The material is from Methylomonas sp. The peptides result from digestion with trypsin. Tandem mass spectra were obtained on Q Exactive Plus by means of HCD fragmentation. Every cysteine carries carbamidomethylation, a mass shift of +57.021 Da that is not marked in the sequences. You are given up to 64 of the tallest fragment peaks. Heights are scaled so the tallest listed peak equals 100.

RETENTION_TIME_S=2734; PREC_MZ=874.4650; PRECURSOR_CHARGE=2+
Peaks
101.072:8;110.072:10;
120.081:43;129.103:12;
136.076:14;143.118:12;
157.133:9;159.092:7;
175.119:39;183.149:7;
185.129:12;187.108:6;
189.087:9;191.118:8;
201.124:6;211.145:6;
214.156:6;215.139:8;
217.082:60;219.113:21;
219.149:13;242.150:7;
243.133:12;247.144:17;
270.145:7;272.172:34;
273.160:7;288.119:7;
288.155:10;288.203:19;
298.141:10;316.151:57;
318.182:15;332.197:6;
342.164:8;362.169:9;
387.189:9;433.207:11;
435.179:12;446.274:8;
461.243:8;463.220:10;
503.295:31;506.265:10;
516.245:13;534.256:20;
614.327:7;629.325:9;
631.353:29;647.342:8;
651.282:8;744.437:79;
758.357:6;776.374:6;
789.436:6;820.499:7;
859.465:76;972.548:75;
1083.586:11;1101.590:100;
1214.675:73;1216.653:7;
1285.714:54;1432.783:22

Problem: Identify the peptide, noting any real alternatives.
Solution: TDVFALEIDIQGGTLR [99%]

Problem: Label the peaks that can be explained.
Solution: imm(Q) (101.072), imm(F) (120.081), internal-AL-CO (157.133), y1 (175.119), internal-AL (185.129), a2 (189.087), internal-FA-CO (191.118), internal-IQ-CO (214.156), internal-TL (215.139), b2 (217.082), internal-FA (219.113), internal-VF-CO (219.149), internal-IQ (242.150), internal-LE (243.133), internal-VF (247.144), a3 (288.155), y2 (288.203), b3-H2O (298.141), b3 (316.151), internal-VFA (318.182), internal-FAL (332.197), internal-DVF (362.169), internal-DVFA (433.207), y4 (446.274), internal-FALE (461.243), b4 (463.220), y5 (503.295), a5 (506.265), b5-H2O (516.245), b5 (534.256), y6-NH3 (614.327), b6-H2O (629.325), y6 (631.353), b6 (647.342), y7 (744.437), y8 (859.465), y9 (972.548), y10-H2O (1083.586), y10 (1101.590), y11 (1214.675), y12 (1285.714), y13 (1432.783)